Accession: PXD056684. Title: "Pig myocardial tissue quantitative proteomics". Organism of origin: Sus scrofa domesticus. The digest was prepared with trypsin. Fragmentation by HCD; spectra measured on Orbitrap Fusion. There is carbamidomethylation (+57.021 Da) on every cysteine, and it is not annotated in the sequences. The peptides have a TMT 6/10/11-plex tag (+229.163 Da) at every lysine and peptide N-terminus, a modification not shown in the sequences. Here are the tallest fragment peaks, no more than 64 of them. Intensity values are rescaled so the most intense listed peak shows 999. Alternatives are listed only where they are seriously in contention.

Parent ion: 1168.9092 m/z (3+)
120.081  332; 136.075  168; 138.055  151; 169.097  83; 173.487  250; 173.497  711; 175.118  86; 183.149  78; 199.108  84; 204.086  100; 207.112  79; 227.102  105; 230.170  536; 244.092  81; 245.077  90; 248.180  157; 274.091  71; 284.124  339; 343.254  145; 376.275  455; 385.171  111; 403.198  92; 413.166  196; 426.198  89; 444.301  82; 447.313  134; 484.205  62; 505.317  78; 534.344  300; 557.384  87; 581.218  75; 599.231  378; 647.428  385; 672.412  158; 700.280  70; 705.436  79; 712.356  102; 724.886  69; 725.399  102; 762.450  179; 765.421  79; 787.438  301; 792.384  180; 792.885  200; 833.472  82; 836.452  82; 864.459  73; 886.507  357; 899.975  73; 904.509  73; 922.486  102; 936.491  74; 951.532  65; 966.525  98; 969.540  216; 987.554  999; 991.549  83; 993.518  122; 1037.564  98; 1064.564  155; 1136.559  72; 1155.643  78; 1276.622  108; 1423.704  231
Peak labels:
y1+	376.275
y2+	447.313
y3+	534.344
y4+	647.428
y5+	762.450
y6+	922.486
y7+	993.518
y11+	1423.704
y11++	712.356
b1+	343.254
b2+	444.301
b3+	557.384
b4+	672.412
b5+	787.438
b6+	886.507
b7+	987.554
b9+	1155.643
b7-H2O+	969.540
internal PA	169.097
internal TP	199.108
internal PE	227.102
internal DE	245.077
internal PAD	284.124
internal TPAD	385.171
internal PADE	413.166
internal PADEA	484.205
internal PADEAD	599.231
Imm-F	120.081
Imm-Y	136.075
intact tag	230.170
First choice: LTIDDVTPADEADYSFVPEGFACN(deam)LSAK
Confidence: high
Modifications: deamidation on N24 | Mass error: -0.1 ppm | Share of listed intensity explained: 63% | Bond coverage: 16 of 27 | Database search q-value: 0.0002 | Order not shown by the fragments: P8-A9, D10-V17, P18-F21